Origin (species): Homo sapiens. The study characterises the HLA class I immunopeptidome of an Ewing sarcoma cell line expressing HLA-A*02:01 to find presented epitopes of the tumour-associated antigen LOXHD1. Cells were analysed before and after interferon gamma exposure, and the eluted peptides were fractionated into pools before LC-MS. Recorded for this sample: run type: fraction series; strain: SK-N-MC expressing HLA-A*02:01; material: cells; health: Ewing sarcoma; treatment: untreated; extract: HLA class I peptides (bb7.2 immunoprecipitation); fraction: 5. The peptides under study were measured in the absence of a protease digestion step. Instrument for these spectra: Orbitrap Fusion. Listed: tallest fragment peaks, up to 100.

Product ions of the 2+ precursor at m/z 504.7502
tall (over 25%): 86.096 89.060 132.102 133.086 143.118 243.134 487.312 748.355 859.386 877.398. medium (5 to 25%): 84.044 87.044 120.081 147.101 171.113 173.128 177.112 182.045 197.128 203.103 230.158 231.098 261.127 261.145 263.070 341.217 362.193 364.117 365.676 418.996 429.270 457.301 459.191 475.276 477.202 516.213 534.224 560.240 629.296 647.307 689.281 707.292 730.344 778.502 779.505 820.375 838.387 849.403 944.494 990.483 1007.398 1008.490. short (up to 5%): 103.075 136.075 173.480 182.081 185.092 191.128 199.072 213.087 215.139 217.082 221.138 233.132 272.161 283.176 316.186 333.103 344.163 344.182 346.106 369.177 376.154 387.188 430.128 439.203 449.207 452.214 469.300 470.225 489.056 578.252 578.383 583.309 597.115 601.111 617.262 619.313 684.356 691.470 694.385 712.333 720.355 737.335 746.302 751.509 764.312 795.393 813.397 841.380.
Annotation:
84.044: E-H2O immonium
86.096: L/I immonium
132.102: y1
143.118: a2
171.113: b2
197.128: internal IT-H2O
199.072: internal TD-H2O
203.103: internal TE-CO
213.087: internal TE-H2O
215.139: internal IT
217.082: internal TD
231.098: internal TE
233.132: internal M[+15.9949]L-CO
243.134: y2-H2O
261.127: internal M[+15.9949]L
261.145: y2
263.070: internal DM[+15.9949]
272.161: b3
344.182: y3-H2O
346.106: internal TDM[+15.9949]-H2O
362.193: y3
364.117: internal TDM[+15.9949]
369.177: b4-H2O
376.154: internal DM[+15.9949]L
387.188: b4
470.225: b5-CH4SO
475.276: y4
477.202: internal ITDM[+15.9949]
516.213: b5-H2O
534.224: b5
583.309: b6-CH4SO
619.313: a6
629.296: b6-H2O
647.307: b6
684.356: b7-CH4SO
720.355: a7
730.344: b7-H2O
737.335: y6
748.355: b7
813.397: b8-CH4SO
820.375: y7-H2O
838.387: y7
849.403: a8
859.386: b8-H2O
877.398: b8
1008.490: prec
Suggested sequence: GITDM[+15.9949]LTEL
P(correct): 99%
Mods: oxidation on M5 | Chemical formula: C42H73N9O17S | Precursor error: +1.3 ppm | Matched intensity: 61% | Bonds covered: 7 of 8 | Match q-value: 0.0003 | Order not shown by the fragments: G1-I2